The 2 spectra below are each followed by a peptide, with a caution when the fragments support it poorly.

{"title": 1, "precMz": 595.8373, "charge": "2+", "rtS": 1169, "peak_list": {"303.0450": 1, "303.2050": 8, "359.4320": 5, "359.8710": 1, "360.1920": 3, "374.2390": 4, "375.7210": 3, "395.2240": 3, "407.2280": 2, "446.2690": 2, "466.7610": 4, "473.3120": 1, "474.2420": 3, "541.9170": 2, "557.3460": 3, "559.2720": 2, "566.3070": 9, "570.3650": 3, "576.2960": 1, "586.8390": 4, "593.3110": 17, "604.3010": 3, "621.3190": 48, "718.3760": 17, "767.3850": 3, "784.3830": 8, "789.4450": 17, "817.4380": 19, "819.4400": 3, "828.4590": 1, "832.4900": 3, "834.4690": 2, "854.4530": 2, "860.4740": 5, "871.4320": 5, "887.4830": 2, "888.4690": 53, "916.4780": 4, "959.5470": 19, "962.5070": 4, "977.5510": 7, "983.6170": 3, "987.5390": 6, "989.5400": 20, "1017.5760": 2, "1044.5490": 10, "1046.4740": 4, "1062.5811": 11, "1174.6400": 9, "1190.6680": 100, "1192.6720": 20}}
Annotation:
1190.6680: parent
888.4690: b7
621.3190: b4
817.4380: b6
959.5470: a8
718.3760: b5
789.4450: a6
1044.5490: b9
303.2050: y3
977.5510: y9
987.5390: b8
871.4320: b7-NH3
586.8390: parent-H2O^2
374.2390: y4
474.2420: b3
570.3650: y6
473.3120: y5
Plausible peptides:
  (+57.02)-RPYFPVAVGK (medium)

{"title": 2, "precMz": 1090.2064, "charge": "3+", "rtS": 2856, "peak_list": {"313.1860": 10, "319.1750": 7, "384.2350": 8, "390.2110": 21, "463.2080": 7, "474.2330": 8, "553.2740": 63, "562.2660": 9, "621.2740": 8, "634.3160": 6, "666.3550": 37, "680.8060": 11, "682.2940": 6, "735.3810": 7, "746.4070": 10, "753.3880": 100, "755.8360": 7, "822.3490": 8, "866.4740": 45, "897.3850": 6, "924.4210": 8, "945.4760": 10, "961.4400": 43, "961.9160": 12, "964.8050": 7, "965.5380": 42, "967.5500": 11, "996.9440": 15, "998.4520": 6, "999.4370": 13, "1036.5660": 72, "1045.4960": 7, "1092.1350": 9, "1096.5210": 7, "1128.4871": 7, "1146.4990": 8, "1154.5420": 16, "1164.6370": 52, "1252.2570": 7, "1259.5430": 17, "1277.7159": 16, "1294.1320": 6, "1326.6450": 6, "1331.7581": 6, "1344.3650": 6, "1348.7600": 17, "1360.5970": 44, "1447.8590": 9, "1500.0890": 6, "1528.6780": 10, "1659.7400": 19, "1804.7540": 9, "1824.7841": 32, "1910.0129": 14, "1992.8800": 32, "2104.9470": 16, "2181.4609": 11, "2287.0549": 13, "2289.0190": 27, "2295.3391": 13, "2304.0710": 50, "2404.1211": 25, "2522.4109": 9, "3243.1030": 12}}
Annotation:
753.3880: y7
1036.5660: y10
553.2740: y5
1164.6370: y11
2304.0710: b20
866.4740: y8
965.5380: y9
666.3550: y6
390.2110: y4
1348.7600: y13
1277.7159: y12
2104.9470: b18
1910.0129: y18
2287.0549: b20-NH3
313.1860: internal AIQ
562.2660: internal PAMYV
1804.7540: b15-NH3
621.2740: b5
474.2330: b4
735.3810: y7-H2O
319.1750: y3
1128.4871: b9-NH3
897.3850: b7
Plausible peptides:
  MTQIM(+15.99)FETFN(+0.98)VPAMYVAIQAVLSLYASGR (medium)
  M(+15.99)TQIMFETFNVPAMYVAIQAVLSLYASGR selected as M+1 (very low)

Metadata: The sample material stems from Homo sapiens. Protease for the digest: trypsin. The experiment used maXis as its mass spectrometer.